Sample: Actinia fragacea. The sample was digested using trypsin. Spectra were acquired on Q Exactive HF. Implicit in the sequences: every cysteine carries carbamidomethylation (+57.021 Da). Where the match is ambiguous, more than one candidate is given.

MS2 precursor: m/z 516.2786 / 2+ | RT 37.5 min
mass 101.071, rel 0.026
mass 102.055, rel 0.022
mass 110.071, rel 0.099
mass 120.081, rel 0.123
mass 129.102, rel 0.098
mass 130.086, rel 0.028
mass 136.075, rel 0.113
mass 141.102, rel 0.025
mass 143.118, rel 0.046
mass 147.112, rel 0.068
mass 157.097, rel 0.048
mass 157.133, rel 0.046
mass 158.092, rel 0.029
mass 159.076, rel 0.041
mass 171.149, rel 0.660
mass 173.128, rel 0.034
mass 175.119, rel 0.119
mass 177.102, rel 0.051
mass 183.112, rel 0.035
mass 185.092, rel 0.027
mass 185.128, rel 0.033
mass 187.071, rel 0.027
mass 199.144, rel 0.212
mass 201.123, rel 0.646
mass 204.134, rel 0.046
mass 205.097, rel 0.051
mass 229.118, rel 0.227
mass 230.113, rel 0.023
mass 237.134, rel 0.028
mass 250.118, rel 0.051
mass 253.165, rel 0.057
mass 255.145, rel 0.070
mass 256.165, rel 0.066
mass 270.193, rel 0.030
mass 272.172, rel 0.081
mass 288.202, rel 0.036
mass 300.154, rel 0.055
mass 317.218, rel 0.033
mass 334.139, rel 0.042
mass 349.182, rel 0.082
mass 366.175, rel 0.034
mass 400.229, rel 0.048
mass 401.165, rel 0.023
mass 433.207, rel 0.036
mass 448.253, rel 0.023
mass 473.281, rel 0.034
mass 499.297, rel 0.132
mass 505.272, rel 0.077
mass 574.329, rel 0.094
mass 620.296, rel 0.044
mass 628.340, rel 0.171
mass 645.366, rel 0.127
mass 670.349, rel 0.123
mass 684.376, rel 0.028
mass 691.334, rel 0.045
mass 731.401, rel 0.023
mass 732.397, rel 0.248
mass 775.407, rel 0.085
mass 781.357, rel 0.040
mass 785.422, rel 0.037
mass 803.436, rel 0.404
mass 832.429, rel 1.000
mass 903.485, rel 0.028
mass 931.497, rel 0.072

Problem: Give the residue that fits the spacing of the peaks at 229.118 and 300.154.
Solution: The spacing of 71.036 matches alanine (A), whose residue mass is 71.037.

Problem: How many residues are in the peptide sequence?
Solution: 10 amino acid residues.

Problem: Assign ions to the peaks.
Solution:
- y1-NH3, 158.092
- y1, 175.119
- a2, 201.123
- b2, 229.118
- internal-ASA, 230.113
- y2-H2O, 270.193
- y2, 288.202
- b3, 300.154
- y4, 473.281
- y5, 574.329
- y6-NH3, 628.340
- y6, 645.366
- y7, 732.397
- y8-H2O, 785.422
- y8, 803.436

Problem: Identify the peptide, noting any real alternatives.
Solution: DIASATNALR
Estimated confidence: 0.99
Likely co-fragmented peptide: NYEVHVLADGVSSR [z=3] - y3 349.182, y4 448.253, y5 505.272, y6 620.296, y7 691.334, y9 903.485